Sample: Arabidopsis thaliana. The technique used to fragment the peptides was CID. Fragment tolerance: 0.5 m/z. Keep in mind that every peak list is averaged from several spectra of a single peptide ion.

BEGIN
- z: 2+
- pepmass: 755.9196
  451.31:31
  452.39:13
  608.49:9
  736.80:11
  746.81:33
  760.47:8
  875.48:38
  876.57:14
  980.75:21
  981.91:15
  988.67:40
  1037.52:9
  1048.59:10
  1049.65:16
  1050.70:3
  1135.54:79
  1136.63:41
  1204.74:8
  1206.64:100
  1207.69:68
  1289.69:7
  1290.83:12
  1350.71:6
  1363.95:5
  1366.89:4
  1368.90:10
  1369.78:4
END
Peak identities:
760.47,y7
875.48,y8 +D
988.67,y9 +L
1135.54,y10 +F
980.75,b7
1037.52,b8 +G
608.49,a3
746.81,parent-H2O++
876.57,y8 M+1
981.91,b7 M+1
1136.63,y10 M+1
Match: (itraq8)-AFLDATGGLWR (near certain)
Mods: an iTRAQ 8-plex tag on the N-terminus; Monoisotopic mass: 1509.8247 Da; Explained intensity: 50%; Bond coverage: 6 of 10